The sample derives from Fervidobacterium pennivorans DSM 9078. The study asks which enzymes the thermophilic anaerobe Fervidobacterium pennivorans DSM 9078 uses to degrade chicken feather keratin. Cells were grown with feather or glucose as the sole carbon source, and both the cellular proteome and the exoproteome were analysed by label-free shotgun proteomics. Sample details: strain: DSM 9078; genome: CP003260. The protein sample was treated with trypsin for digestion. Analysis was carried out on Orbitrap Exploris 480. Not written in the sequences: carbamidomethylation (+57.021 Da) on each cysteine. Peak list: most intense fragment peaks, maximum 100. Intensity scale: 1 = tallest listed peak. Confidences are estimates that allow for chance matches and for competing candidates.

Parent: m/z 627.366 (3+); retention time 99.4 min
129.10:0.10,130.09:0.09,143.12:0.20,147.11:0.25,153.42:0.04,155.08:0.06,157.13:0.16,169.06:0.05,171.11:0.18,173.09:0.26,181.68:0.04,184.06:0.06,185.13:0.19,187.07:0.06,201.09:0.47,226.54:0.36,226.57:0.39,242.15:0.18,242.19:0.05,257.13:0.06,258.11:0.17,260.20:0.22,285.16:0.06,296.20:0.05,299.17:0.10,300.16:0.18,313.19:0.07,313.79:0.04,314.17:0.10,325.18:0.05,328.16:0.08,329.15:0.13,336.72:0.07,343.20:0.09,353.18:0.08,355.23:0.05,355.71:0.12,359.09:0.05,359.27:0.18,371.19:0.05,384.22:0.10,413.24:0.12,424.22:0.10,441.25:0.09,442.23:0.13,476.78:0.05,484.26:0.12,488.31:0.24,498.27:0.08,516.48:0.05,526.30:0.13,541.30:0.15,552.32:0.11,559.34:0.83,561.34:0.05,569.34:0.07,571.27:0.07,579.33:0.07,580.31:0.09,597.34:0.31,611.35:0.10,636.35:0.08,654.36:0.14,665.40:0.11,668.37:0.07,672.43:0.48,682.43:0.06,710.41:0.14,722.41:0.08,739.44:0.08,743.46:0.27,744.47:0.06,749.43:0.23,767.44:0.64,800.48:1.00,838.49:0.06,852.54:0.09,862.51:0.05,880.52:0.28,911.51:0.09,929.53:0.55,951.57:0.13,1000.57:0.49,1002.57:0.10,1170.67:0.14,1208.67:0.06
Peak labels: 129.10 = y1-H2O, 130.09 = y1-NH3, 143.12 = a2, 147.11 = y1, 157.13 = int(AL-CO), 169.06 = int(EG-H2O), 171.11 = b2, 173.09 = int(AE-CO), 185.13 = int(AL), 187.07 = int(EG), 201.09 = int(AE), 242.15 = int(ALG), 242.19 = a3, 257.13 = int(GAQ), 258.11 = int(AEG), 260.20 = y2, 285.16 = int(GVGA), 300.16 = int(AEV), 313.19 = int(QAL), 314.17 = int(IAE), 328.16 = int(GAQA), 329.15 = int(AEGA), 336.72 = y6++, 355.23 = int(ALGI), 359.27 = y3, 371.19 = int(GIAE), 384.22 = int(AQAL), 413.24 = int(IAEV), 488.31 = y4, 526.30 = b6, 559.34 = y5, 569.34 = a7, 579.33 = b7-H2O, 580.31 = b7-NH3, 597.34 = b7, 672.43 = y6, 682.43 = a8, 710.41 = b8, 739.44 = a9, 743.46 = y7, 749.43 = b9-H2O, 767.44 = b9, 800.48 = y8, 862.51 = b10-H2O, 880.52 = b10, 911.51 = y9-H2O, 929.53 = y9, 951.57 = b11, 1000.57 = y10, 1170.67 = y12, 1208.67 = b14
Suggested sequence: IGVGAQALGIAEGAIAEVLK
Confidence: near certain
Alternative assignments: n/a
Modifications: none | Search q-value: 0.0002 | Order not fixed by the main ion series: I1-G2, V3-Q6